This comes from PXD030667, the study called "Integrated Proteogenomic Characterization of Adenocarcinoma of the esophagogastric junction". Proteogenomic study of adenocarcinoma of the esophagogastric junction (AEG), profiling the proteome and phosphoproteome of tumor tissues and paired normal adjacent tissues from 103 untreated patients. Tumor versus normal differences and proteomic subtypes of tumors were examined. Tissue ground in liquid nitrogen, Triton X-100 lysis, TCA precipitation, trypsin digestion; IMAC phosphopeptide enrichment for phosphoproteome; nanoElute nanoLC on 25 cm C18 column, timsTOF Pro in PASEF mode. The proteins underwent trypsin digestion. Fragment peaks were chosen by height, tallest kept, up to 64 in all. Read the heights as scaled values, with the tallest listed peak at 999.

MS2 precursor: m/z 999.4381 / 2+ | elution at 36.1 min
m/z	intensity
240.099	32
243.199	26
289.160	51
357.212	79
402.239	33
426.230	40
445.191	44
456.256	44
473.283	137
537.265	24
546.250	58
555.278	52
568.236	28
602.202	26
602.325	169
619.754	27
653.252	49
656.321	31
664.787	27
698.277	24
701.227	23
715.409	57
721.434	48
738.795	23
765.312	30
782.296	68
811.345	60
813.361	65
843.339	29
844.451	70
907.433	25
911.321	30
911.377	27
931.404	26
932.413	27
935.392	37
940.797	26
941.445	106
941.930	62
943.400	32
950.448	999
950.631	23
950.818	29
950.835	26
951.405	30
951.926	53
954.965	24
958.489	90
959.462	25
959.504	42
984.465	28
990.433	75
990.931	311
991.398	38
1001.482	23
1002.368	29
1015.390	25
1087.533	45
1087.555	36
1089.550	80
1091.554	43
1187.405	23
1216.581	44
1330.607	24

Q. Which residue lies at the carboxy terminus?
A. Residue: arginine (R).

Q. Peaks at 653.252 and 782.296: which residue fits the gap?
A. The peaks are 129.044 apart, matching glutamate (E) with residue mass 129.043.

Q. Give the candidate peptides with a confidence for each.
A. KIDS(ph)EEEENELEAINR
Match probability: 0.99
Not ruled out: nothing close

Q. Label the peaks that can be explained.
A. 289.160 is y2; 402.239 is y3; 473.283 is y4; 602.325 is y5; 715.409 is y6; 844.451 is y7; 958.489 is y8; 1087.533 is y9; 1216.581 is y10; 935.392 is y15^2; 357.212 is b3; 653.252 is b5; 782.296 is b6; 456.256 is y4-NH3; 426.230 is b4-H3PO4; 555.278 is b5-H3PO4; 813.361 is b7-H3PO4; 950.448 is precursor-H3PO4^2; 990.433 is precursor-H2O^2; 990.931 is precursor-NH3^2

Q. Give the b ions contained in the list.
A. b3, b5 and b6.

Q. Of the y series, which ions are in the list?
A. y2, y3, y4, y5, y6, y7, y8, y9, y10 and y15.